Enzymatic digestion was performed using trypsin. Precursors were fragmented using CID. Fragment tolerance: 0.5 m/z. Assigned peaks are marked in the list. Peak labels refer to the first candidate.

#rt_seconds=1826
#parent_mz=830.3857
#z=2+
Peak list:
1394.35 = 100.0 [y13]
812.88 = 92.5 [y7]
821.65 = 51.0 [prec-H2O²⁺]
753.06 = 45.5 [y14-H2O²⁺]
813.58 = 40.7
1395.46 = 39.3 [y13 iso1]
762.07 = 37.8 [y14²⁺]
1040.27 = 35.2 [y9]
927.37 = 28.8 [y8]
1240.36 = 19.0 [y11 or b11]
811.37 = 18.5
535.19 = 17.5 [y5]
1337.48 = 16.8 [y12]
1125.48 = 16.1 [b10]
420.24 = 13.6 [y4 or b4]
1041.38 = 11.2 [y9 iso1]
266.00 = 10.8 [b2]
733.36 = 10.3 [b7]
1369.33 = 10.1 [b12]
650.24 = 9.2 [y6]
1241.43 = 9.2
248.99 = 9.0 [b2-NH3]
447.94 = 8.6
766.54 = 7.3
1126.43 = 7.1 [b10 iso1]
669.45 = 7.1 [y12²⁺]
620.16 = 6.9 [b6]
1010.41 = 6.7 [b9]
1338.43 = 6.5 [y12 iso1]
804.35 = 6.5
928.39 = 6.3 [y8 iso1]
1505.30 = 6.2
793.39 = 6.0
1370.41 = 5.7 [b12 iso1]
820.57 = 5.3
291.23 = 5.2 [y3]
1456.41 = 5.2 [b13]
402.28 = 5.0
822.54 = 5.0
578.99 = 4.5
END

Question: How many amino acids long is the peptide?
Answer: 15 residues long.

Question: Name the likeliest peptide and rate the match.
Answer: HQGPSIINYDDESGK
How sure: firm

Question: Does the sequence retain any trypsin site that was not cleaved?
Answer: The peptide contains none.

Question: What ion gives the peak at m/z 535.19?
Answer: Ion: y5. m/z: 535.19. Corresponds to the last 5 residues (DESGK), charge 1+.